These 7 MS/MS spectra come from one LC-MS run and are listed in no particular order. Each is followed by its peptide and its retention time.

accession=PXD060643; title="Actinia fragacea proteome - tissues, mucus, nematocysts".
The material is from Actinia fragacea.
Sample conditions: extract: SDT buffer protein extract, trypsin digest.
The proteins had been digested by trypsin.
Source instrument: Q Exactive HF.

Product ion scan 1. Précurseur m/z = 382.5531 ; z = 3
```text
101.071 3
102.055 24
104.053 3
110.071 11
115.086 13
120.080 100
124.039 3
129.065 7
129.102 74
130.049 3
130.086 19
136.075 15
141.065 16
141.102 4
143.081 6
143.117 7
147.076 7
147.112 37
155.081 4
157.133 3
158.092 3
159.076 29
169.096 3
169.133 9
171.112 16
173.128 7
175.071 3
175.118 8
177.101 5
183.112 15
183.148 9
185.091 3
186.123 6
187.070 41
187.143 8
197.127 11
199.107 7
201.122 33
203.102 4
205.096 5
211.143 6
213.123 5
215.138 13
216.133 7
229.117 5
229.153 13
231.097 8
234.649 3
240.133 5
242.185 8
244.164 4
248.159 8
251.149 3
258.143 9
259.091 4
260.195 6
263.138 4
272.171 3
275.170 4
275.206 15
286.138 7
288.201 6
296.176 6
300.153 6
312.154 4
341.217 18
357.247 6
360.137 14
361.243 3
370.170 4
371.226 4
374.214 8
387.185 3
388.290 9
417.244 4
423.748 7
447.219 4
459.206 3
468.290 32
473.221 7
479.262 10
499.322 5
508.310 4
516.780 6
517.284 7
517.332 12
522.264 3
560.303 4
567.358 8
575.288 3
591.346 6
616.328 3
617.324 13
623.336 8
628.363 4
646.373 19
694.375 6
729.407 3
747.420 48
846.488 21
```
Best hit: LGEVTEELKK [firm]
Fragment ions: 102.06 imm(E), 129.10 y1-H2O, 130.09 y1-NH3, 143.12 a2, 147.11 y1, 171.11 b2, 275.21 y2, 286.14 internal GEV, 300.15 b3, 360.14 internal TEE, 371.23 internal ELK, 374.21 y6(2+), 387.19 internal GEVT, 388.29 y3, 423.75 y7(2+), 459.21 internal EVTE, 473.22 internal TEEL, 479.26 y8-H2O(2+), 499.32 y4-H2O, 516.78 y9(2+), 517.28 y9(2+) iso1, 517.33 y4, 628.36 y5-H2O, 646.37 y5, 729.41 y6-H2O, 747.42 y6, 846.49 y7
Elution time: 20.1 minutes

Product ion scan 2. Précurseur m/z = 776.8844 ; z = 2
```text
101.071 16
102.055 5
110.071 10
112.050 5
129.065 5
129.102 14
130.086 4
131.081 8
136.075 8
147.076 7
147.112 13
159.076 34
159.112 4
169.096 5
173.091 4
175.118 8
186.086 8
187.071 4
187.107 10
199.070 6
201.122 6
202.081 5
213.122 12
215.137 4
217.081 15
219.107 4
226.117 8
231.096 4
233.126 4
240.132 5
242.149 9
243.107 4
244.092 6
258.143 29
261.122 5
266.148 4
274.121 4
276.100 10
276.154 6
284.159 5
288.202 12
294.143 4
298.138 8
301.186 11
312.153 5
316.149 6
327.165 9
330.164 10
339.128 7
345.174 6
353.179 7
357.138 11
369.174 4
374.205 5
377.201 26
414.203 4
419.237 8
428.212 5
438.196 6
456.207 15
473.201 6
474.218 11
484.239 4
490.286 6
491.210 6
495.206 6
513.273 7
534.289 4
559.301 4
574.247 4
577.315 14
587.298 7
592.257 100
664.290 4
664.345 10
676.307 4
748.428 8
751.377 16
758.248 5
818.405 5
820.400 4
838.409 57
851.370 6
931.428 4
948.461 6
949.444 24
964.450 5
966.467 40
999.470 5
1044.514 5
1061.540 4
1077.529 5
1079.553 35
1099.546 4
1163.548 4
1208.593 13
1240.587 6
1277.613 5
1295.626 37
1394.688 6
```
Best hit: SAVSELQSSSSITEK [good]
Fragment ions: 101.07 imm(Q), 102.06 imm(E), 129.10 y1-H2O, 130.09 y1-NH3, 131.08 a2, 147.11 y1, 159.08 b2, 159.11 internal VS-CO, 169.10 internal VS-H2O, 187.11 internal VS, 199.07 internal SE-H2O, 201.12 internal SI, 215.14 internal IT, 217.08 internal SE, 231.10 internal TE, 240.13 b3-H2O, 242.15 internal LQ, 258.14 b3, 276.15 y2, 298.14 internal VSE-H2O, 312.15 internal SEL-H2O, 316.15 internal VSE, 327.17 b4-H2O, 330.16 internal SEL, 345.17 b4, 377.20 y3, 456.21 b5-H2O, 474.22 b5, 490.29 y4, 559.30 y5-H2O, 577.32 y5, 587.30 b6, 664.35 y6, 751.38 y7, 820.40 y8-H2O, 838.41 y8, 948.46 y9-H2O, 949.44 y9-NH3, 966.47 y9, 1061.54 y10-H2O, 1079.55 y10, 1208.59 y11, 1277.61 b13, 1295.63 y12, 1394.69 y13
Elution time: 32.3 minutes

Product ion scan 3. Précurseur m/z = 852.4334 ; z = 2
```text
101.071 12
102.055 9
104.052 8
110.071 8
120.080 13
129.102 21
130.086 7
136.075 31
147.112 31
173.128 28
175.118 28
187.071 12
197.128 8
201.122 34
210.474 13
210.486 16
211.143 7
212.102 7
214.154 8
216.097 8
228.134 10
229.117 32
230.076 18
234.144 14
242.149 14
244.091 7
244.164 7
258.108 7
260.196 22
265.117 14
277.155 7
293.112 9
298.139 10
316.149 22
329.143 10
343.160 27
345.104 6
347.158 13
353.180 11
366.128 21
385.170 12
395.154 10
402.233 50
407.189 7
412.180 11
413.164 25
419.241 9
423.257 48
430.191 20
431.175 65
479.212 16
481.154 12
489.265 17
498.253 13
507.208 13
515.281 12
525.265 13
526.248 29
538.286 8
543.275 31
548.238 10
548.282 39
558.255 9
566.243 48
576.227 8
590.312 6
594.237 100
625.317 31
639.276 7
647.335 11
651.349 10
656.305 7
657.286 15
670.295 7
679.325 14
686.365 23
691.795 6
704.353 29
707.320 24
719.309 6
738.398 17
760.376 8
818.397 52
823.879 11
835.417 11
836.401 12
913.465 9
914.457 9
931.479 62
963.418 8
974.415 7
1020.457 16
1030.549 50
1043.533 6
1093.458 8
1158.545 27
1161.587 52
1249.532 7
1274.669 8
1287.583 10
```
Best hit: SLDNLMVINGGTSPASK [firm]
Fragment ions: 104.05 imm(M), 129.10 y1-H2O, 130.09 y1-NH3, 147.11 y1, 173.13 a2, 201.12 b2, 216.10 internal GGT, 234.14 y2, 298.14 b3-H2O, 316.15 b3, 343.16 internal LDN, 402.23 y4, 412.18 b4-H2O, 413.16 b4-NH3, 430.19 b4, 489.27 y5, 515.28 a5, 525.27 b5-H2O, 526.25 b5-NH3, 543.28 b5, 590.31 y6, 647.34 y7, 656.31 b6-H2O, 657.29 b6-NH3, 704.35 y8, 818.40 y9, 913.47 y10-H2O, 914.46 y10-NH3, 931.48 y10, 1030.55 y11, 1161.59 y12, 1274.67 y13
Elution time: 50.9 minutes

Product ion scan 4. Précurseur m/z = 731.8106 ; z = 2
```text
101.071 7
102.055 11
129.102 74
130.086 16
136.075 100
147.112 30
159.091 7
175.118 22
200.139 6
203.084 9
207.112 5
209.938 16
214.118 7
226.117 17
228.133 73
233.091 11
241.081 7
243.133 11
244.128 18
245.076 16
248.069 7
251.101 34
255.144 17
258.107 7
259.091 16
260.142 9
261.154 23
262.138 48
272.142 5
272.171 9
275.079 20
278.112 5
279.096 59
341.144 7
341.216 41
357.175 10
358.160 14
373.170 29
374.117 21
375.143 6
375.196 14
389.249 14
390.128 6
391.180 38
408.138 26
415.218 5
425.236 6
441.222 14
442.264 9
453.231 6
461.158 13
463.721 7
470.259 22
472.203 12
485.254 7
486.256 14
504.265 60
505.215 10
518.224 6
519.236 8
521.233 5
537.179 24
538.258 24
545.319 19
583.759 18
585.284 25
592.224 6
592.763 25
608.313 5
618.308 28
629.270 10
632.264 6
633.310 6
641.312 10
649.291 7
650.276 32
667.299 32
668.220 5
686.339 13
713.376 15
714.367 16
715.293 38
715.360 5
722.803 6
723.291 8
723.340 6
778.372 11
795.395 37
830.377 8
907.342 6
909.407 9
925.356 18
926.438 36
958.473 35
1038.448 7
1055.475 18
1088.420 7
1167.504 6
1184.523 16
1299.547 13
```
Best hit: YDEEMKEYNNK [firm]
Fragment ions: 102.06 imm(E), 129.10 y1-H2O, 130.09 y1-NH3, 136.08 imm(Y), 147.11 y1, 241.08 internal EE-H2O, 244.13 y2-NH3, 245.08 internal DE, 251.10 a2, 259.09 internal EE, 260.14 internal MK, 261.15 y2, 278.11 internal YN, 279.10 b2, 374.12 internal DEE, 375.20 y3, 390.13 b3-H2O, 408.14 b3, 463.72 y7(2+), 518.22 internal EEMK, 519.24 y8-H2O(2+), 521.23 y4-NH3, 537.18 b4, 538.26 y4, 583.76 y9-H2O(2+), 592.76 y9(2+), 649.29 y5-H2O, 650.28 y10(2+), 667.30 y5, 668.22 b5, 722.80 prec-H2O(2+), 723.29 prec-NH3(2+), 778.37 y6-NH3, 795.40 y6, 907.34 b7-H2O, 909.41 y7-NH3, 925.36 b7, 926.44 y7, 1038.45 y8-NH3, 1055.48 y8, 1088.42 b8, 1184.52 y9, 1299.55 y10
Elution time: 14.9 minutes

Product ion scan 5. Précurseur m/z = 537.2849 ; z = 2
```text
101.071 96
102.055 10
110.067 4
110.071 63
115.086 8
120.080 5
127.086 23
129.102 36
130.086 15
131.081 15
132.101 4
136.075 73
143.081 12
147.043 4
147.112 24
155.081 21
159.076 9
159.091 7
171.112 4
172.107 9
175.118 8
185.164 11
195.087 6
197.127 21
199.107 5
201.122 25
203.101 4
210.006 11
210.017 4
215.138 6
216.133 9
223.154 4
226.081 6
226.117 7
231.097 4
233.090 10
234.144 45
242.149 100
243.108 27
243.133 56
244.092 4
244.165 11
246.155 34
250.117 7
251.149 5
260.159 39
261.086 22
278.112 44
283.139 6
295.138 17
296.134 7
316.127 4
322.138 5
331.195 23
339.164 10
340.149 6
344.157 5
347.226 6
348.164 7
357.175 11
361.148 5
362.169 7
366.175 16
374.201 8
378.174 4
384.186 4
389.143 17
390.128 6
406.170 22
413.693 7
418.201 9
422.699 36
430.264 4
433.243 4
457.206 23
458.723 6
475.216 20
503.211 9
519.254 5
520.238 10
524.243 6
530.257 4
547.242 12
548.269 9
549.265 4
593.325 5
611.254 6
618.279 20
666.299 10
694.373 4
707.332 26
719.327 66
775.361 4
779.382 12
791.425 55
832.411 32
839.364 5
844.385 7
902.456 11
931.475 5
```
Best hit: AAVITAEGDAR [firm]
Fragment ions: 102.06 imm(E), 115.09 a2, 143.08 b2, 175.12 y1, 242.15 b3, 246.16 y2, 344.16 y3-NH3, 418.20 y4, 547.24 y5, 618.28 y6, 719.33 y7, 832.41 y8, 931.48 y9
Elution time: 17.7 minutes

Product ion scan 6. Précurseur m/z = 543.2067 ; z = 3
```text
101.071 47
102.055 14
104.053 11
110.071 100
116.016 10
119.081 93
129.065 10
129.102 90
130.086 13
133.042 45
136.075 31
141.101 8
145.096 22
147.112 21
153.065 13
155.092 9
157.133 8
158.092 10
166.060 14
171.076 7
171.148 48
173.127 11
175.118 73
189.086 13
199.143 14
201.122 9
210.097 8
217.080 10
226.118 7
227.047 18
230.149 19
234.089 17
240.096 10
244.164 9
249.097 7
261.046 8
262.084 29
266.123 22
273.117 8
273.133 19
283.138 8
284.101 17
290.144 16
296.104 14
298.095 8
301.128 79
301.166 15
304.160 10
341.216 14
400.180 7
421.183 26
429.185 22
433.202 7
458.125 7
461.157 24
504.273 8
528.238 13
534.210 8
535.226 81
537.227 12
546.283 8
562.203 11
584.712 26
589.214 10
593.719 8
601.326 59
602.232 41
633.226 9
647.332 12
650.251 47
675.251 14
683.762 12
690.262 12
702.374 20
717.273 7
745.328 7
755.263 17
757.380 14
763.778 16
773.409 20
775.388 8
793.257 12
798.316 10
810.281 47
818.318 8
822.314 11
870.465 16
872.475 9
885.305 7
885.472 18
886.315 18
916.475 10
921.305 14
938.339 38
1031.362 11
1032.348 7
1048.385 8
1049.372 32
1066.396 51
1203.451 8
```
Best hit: TC[+57.0215]YHQQC[+57.0215]DNMDR [firm]
Fragment ions: 101.07 imm(Q), 104.05 imm(M), 110.07 imm(H), 133.04 imm(C(cam)), 136.08 imm(Y), 158.09 y1-NH3, 175.12 y1, 234.09 a2, 262.08 b2, 266.12 internal HQ, 273.12 y2-NH3, 273.13 internal YH-CO, 290.14 y2, 301.13 internal YH, 421.18 y3, 429.19 internal YHQ, 461.16 y7-NH3(2+), 534.21 a4, 535.23 y4, 562.20 b4, 589.21 internal C[+57.0215]YHQ, 593.72 y9-NH3(2+), 602.23 y9(2+), 633.23 y5-NH3, 650.25 y5, 675.25 y10-NH3(2+), 683.76 y10(2+), 690.26 b5, 755.26 y11-NH3(2+), 763.78 y11(2+), 793.26 y6-NH3, 810.28 y6, 818.32 b6, 921.31 y7-NH3, 938.34 y7, 1048.39 y8-H2O, 1049.37 y8-NH3, 1066.40 y8, 1203.45 y9
Elution time: 9.2 minutes

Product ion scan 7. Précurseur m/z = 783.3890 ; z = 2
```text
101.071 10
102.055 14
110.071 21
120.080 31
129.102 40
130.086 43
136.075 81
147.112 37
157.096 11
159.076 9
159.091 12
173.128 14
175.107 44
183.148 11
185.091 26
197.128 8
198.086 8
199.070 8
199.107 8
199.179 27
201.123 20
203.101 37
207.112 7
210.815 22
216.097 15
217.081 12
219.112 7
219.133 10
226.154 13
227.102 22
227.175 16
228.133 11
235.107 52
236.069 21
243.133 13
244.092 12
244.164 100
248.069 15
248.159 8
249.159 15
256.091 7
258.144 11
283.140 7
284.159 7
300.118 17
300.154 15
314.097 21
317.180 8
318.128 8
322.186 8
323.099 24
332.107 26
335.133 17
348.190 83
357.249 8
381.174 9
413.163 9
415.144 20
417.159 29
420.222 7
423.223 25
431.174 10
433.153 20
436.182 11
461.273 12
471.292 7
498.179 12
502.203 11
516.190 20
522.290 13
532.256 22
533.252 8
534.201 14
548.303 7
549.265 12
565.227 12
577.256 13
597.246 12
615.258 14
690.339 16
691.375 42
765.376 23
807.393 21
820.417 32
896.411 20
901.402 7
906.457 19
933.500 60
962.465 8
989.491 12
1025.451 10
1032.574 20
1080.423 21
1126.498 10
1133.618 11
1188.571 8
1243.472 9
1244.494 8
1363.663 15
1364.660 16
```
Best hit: TTDDTVLEGYNIPK [firm]
Fragment ions: 102.06 imm(E), 129.10 y1-H2O, 130.09 y1-NH3, 136.08 imm(Y), 147.11 y1, 175.11 a2, 185.09 b2-H2O, 203.10 b2, 226.15 y2-H2O, 244.16 y2, 300.12 b3-H2O, 300.15 internal LEG, 314.10 internal TDD-H2O, 318.13 b3, 332.11 internal TDD, 335.13 internal GYN, 357.25 y3, 415.14 b4-H2O, 431.17 internal DDTV, 433.15 b4, 471.29 y4, 516.19 b5-H2O, 534.20 b5, 615.26 b6-H2O, 691.38 y6, 820.42 y7, 933.50 y8, 1032.57 y9, 1133.62 y10, 1363.66 y12, 1364.66 y12 iso1
Elution time: 47.1 minutes